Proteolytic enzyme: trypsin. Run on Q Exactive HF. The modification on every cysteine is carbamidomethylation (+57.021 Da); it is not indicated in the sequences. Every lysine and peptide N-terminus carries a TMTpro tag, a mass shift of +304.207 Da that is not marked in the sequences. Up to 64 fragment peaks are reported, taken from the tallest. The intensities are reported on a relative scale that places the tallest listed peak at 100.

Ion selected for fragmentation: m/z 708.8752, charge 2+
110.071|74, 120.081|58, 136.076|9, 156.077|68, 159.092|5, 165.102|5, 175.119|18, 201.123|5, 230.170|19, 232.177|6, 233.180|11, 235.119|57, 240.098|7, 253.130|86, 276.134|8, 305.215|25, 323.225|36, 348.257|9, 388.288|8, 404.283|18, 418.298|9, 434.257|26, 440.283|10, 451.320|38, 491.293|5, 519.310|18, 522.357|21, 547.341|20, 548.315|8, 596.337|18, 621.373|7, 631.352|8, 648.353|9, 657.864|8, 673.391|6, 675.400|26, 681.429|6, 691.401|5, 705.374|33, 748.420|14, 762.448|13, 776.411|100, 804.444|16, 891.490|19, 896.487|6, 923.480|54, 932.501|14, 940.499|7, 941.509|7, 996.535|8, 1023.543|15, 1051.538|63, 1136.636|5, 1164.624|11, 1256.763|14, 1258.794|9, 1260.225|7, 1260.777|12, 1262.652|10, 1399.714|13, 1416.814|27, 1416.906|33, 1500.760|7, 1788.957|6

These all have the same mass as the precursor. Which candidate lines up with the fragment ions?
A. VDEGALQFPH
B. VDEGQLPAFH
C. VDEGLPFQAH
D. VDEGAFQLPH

Choose D, VDEGAFQLPH.

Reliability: 99%
Peaks accounted for:
imm(H): 110.071
imm(F): 120.081
y1: 156.077
y2-H2O: 235.119
y2: 253.130
internal FQ: 276.134
intact tag: 305.215
b1: 404.283
b2: 519.310
b3: 648.353
b4: 705.374
a5: 748.420
b5: 776.411
b6: 923.480
a7: 1023.543
b7: 1051.538
a8: 1136.636
b8: 1164.624